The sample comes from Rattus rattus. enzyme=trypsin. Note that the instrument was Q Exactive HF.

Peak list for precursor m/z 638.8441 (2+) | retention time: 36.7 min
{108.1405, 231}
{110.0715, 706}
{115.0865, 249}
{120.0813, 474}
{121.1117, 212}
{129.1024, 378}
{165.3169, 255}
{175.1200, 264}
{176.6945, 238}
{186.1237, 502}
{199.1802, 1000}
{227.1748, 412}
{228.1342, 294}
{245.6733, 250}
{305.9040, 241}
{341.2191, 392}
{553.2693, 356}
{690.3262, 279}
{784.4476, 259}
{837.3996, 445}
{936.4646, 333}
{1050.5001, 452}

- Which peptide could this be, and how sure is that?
  IINVFHQYSR (confident, 99%)

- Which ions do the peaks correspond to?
  - 110.0715: H immonium
- 120.0813: F immonium
- 175.1200: y1
- 199.1802: a2
- 227.1748: b2
- 228.1342: internal IN
- 341.2191: b3
- 553.2693: y4
- 690.3262: y5
- 837.3996: y6
- 936.4646: y7
- 1050.5001: y8

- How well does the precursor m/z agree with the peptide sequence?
  With a calculated m/z of 638.8435, the error comes to +1.0 ppm.

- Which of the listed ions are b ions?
  b2 and b3.